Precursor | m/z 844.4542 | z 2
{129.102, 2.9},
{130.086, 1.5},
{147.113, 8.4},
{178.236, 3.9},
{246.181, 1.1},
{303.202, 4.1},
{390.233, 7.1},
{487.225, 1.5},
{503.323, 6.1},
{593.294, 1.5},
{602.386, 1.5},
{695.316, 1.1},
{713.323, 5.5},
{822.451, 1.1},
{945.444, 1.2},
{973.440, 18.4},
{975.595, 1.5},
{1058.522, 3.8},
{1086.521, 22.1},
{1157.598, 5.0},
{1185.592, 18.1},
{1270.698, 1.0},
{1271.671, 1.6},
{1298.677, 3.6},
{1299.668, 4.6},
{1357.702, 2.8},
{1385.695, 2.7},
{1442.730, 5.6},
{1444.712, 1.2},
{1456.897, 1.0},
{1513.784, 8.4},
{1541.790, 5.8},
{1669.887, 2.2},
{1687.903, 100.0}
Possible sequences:
  [Gln->pyro-Glu]-QRETQSPYIVLSGVK	secure, 99%
Modifications: cyclisation to pyroglutamate on the N-terminus; Monoisotopic mass: 1686.8941 Da; Cleavages seen: 8 of 14; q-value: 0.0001; Organism: Trichoplusia ni; Neutral mass: 1686.894 Da; Stretches of unproven order: Q1-S6, P7-Y8
Matched peaks: y1 at 147.113; y2 at 246.181; y3 at 303.202; y4 at 390.233; y5 at 503.323; y6 at 602.386; y9 at 975.595; b6 at 713.323; b8 at 973.440; b8^2+ at 487.225; b9 at 1086.521; b10 at 1185.592; b10^2+ at 593.294; b11 at 1298.677; b12 at 1385.695; b13 at 1442.730; b14 at 1541.790; y1-18 at 129.102; y1-17 at 130.086; b6-18 at 695.316; a8 at 945.444; a9 at 1058.522; a10 at 1157.598; a12 at 1357.702; parent at 1687.903

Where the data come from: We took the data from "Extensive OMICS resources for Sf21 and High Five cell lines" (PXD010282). The study's record names Spodoptera frugiperda and Trichoplusia ni. Recorded for this sample: strain: High Five; material: cells; extract: tryptic peptides, high pH reversed-phase prefractionated; method: MaxQuant Andromeda peak list, HCD FTMS. Digestion enzyme: trypsin. Charge deconvolution was applied to those fragments whose charge was readable.